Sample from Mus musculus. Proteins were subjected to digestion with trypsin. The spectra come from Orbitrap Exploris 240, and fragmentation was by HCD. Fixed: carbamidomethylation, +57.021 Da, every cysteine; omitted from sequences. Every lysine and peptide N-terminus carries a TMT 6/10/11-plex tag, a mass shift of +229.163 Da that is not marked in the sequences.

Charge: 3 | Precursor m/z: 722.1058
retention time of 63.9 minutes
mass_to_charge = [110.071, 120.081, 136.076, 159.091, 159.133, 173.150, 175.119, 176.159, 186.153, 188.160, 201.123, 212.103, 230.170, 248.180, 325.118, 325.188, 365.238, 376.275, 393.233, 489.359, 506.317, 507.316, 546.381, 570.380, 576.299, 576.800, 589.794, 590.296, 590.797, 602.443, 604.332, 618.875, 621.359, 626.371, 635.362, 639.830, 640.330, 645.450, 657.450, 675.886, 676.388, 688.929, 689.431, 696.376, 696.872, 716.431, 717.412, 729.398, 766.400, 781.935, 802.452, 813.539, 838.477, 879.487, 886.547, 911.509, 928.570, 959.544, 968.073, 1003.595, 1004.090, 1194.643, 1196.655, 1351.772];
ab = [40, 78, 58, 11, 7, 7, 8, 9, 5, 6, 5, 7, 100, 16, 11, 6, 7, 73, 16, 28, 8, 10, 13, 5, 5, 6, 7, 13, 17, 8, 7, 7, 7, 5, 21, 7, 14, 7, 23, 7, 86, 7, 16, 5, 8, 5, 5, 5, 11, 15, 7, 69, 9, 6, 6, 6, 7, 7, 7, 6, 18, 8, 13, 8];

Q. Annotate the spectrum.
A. 136.076 imm(Y), 212.103 internal PN, 230.170 cleaved tag, 325.188 internal PNI, 365.238 a1, 376.275 y1, 393.233 b1, 489.359 y2, 506.317 b2, 602.443 y3, 618.875 b6++, 635.362 b3, 676.388 b7++, 716.431 precursor-NH3+++, 717.412 internal MLKD, 766.400 b4, 781.935 b9++, 813.539 y5, 838.477 b10++, 879.487 b5, 886.547 y11++, 928.570 y6, 1351.772 b7

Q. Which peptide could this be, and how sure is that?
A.
- YLEMLKDPNIIK (0.99)

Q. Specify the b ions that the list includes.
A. b1, b2, b3, b4, b5, b6, b7, b9 and b10.

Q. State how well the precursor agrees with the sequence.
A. The mass error is +0.5 ppm, as the calculated m/z is 722.1055.

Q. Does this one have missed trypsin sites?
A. 1, namely after K6.